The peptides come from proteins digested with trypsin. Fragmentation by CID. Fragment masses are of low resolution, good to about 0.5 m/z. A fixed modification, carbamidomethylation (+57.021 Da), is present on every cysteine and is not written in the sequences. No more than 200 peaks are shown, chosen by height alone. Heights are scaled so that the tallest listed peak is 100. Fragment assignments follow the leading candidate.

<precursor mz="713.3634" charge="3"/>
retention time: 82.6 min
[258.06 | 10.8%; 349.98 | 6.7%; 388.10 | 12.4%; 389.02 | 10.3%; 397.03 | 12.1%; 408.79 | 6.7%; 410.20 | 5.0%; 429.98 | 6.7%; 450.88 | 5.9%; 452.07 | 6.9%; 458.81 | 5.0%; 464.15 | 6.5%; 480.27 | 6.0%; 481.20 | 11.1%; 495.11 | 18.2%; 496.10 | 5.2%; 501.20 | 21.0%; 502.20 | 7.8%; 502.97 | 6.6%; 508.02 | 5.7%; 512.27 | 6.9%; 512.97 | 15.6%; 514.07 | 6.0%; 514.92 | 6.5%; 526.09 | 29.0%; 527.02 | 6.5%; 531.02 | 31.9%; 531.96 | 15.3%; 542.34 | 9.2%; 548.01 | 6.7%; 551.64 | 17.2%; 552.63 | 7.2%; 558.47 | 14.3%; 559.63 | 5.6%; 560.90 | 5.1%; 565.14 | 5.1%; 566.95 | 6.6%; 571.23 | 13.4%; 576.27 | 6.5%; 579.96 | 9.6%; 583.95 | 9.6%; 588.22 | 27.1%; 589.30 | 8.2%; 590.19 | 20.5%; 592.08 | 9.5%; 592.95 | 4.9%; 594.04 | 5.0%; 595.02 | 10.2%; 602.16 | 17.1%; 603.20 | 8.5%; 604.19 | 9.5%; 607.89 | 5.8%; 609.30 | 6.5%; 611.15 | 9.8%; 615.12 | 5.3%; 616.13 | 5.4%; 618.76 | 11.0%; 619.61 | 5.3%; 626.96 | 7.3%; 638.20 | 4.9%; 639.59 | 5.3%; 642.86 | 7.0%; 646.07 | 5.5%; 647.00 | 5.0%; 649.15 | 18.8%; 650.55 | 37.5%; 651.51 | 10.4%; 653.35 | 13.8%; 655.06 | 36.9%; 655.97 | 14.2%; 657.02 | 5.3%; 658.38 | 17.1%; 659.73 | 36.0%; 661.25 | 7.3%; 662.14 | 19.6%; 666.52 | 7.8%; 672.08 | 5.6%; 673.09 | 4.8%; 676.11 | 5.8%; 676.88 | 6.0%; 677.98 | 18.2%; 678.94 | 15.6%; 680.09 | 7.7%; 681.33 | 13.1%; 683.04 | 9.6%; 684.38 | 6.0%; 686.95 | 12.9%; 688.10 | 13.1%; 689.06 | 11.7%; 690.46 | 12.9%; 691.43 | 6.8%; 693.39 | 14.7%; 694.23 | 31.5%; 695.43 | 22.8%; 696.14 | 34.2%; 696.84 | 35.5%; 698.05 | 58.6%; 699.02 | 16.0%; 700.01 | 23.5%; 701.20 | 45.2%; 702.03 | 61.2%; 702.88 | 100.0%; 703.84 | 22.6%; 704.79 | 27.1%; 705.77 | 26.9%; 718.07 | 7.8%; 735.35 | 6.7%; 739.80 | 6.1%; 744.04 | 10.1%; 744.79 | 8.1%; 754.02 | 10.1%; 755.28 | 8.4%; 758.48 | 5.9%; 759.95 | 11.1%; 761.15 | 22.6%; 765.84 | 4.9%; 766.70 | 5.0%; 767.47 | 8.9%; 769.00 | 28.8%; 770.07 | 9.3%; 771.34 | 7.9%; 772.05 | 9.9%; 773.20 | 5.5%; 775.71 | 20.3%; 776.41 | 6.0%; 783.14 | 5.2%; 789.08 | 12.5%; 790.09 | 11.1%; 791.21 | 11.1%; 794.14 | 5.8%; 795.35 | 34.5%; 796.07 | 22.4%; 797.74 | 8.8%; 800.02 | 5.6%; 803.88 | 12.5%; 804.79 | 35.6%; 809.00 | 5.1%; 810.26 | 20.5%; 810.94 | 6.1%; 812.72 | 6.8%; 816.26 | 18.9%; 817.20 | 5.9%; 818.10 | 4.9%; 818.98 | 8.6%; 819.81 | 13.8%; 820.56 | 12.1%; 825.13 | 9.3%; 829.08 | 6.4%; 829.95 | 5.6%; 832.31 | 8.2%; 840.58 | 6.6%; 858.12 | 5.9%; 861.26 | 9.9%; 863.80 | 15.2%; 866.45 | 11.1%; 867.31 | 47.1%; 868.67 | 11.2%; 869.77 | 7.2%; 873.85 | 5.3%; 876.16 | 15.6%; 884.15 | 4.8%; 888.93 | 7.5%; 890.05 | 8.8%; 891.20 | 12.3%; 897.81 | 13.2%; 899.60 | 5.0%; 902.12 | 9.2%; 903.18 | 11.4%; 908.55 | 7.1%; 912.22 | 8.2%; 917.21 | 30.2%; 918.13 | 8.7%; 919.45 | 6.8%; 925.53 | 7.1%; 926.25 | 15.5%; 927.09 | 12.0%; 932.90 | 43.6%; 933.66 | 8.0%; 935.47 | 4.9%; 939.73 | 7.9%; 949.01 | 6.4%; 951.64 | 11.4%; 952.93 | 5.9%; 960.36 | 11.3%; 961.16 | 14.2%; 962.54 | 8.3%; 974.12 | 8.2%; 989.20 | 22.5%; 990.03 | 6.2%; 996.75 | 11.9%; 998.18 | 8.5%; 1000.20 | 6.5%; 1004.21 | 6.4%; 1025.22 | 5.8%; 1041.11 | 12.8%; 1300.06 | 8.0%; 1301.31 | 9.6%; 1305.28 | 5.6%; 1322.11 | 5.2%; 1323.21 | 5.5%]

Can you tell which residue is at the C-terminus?
Residue: lysine (K).

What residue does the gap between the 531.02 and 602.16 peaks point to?
The interval measures 71.14 and matches alanine (A), residue mass 71.04.

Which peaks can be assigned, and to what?
388.10 y3
501.20 y4
588.22 y5
816.26 y7
903.18 y8
960.36 y9
611.15 y11²⁺
655.06 y12²⁺
769.00 y14²⁺
804.79 y15²⁺
531.02 b5
602.16 b6
917.21 b9
775.71 b15²⁺
932.90 b18²⁺
502.20 y4 isotope
531.96 b5 isotope
589.30 y5 isotope
603.20 b6 isotope
817.20 y7 isotope
918.13 b9 isotope

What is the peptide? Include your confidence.
SSLGWAIDSNFGSVESLIQK
Match confidence: 99%
Next best: nothing close

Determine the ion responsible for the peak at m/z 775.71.
m/z 775.71 is identified as b15²⁺, representing the first 15 residues (SSLGWAIDSNFGSVE), charge 2+.